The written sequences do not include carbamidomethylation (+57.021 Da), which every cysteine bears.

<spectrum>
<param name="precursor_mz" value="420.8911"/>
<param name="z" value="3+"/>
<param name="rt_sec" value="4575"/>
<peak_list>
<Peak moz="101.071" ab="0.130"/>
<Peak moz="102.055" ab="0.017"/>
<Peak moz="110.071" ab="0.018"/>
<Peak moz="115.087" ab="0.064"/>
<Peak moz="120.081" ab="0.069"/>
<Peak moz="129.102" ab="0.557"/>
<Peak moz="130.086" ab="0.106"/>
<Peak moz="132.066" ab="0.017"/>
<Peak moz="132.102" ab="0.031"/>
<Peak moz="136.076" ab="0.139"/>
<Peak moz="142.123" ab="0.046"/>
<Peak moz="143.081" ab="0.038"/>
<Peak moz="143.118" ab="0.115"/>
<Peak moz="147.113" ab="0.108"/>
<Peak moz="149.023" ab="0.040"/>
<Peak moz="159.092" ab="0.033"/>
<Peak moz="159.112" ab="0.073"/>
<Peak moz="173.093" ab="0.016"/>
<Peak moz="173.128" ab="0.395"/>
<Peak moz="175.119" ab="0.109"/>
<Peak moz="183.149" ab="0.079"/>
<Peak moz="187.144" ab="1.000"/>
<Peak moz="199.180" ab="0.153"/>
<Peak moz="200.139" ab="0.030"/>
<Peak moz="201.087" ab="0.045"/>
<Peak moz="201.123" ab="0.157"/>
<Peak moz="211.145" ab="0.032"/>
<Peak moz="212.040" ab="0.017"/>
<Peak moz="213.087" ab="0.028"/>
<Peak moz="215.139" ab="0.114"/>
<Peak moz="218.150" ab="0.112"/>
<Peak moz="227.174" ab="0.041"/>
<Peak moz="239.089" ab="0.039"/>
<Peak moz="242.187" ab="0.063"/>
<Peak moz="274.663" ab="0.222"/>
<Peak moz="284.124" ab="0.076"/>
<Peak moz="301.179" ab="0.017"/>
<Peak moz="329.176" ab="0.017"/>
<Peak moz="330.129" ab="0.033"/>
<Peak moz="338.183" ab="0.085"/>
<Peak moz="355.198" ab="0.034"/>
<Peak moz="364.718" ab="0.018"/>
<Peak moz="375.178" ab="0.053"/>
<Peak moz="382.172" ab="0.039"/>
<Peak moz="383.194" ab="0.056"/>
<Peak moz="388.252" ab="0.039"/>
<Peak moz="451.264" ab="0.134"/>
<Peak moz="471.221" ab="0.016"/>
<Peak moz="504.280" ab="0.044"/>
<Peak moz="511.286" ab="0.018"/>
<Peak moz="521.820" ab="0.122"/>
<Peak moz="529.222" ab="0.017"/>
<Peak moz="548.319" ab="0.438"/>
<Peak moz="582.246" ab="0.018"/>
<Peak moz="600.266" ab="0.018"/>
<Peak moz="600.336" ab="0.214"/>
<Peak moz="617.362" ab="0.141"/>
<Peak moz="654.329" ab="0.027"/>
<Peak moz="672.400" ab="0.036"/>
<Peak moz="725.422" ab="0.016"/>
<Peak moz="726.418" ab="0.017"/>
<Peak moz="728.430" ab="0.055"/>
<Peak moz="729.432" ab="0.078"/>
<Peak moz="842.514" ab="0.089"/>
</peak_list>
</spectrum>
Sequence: AAAEEAGLPLYR
How sure: confident
Mods: none; Explained intensity: 21%; Measured neutral mass: 1259.651 Da; Order not shown by the fragments: A3-G7
What each peak is:
| m/z | ion |
|---|---|
| 548.319 | y4 |
| 274.663 | y4++ |
| 136.076 | immonium Y |
| 451.264 | y3 |
| 175.119 | y1 |
| 338.183 | y2 |
| 115.087 | a2 |
| 143.081 | b2 |
| 330.129 | internal AEE |
| 582.246 | b7-H2O |
| 600.266 | b7 |
| 102.055 | immonium E |

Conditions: The protease here was trypsin. The measurements used Q Exactive HF as the mass spectrometer and HCD for fragmentation.